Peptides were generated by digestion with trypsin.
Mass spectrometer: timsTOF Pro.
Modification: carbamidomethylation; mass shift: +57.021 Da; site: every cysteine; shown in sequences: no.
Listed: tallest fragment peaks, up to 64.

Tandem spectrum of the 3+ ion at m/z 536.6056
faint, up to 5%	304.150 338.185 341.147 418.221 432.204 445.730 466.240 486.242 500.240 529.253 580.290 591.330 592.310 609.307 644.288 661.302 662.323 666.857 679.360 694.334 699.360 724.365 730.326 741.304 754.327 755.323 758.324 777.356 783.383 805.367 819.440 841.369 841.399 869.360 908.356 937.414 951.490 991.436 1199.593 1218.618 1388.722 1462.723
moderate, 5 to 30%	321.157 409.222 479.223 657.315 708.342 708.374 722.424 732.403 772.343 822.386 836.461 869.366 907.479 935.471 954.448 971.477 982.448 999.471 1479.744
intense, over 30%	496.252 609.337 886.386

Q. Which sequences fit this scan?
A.
  GAM[Oxidation]RPQDNIISAYR | very high, 99%

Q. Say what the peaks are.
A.
mz,ion
338.185,y2
409.222,y3
496.252,y4
609.337,y5
722.424,y6
836.461,y7
951.490,y8
666.857,y11^2+
1479.744,y12
432.204,b4
529.253,b5
657.315,b6
772.343,b7
886.386,b8
999.471,b9
500.240,b9^2+
1199.593,b11
321.157,y2-NH3
479.223,y4-NH3
591.330,y5-H2O
592.310,y5-NH3
819.440,y7-NH3
580.290,y10-NH3^2+
1462.723,y12-NH3
754.327,b7-H2O
755.323,b7-NH3
822.386,b8-CH4SO
869.360,b8-NH3
935.471,b9-CH4SO
982.448,b9-NH3
708.342,b13-H2O^2+
971.477,a9
341.147,int PQD

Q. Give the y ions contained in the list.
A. y2, y3, y4, y5, y6, y7, y8, y11 and y12.